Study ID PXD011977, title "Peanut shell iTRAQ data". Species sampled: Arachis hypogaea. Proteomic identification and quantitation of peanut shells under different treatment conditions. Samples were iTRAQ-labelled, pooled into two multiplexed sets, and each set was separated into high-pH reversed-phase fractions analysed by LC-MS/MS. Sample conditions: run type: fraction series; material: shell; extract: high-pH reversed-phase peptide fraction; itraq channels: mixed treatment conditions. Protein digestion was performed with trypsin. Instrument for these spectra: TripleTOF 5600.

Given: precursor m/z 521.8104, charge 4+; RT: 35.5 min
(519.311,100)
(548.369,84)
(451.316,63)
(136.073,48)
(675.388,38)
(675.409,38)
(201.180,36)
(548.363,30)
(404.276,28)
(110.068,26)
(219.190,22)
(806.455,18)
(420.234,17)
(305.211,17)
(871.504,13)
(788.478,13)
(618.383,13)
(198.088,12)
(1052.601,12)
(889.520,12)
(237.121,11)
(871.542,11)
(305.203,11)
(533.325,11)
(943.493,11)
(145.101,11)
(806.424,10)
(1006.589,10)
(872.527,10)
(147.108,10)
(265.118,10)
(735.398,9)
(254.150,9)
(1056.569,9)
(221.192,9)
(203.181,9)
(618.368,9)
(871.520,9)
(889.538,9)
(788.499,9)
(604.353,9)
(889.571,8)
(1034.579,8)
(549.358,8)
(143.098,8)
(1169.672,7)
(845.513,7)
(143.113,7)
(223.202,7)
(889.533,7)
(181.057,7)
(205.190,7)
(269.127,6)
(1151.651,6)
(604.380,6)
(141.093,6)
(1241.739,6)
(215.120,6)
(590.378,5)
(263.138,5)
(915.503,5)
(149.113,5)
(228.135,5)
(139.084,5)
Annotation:
* 451.316 = y1+
* 548.369 = y2+
* 404.276 = b1+
* 519.311 = b2+
* 618.383 = b3+
* 675.388 = b4+
* 788.478 = b5+
* 889.533 = b6+
* 1052.601 = b7+
* 1151.651 = b8+
* 871.520 = b6-H2O+
* 1034.579 = b7-H2O+
* 590.378 = a3+
* 305.211 = cleaved tag
* 872.527 = b6-H2O+ iso1
Sequence: [+304.2054]-VDVGLTYVQSAVPK[+304.2054]
Chance of being right: 99%
Theoretical neutral mass: 2083.2139 Da
Precursor error: -0.7 ppm
Explained intensity: 42%
Bonds covered: 10 of 13
Precursor neutral mass: 2083.212 Da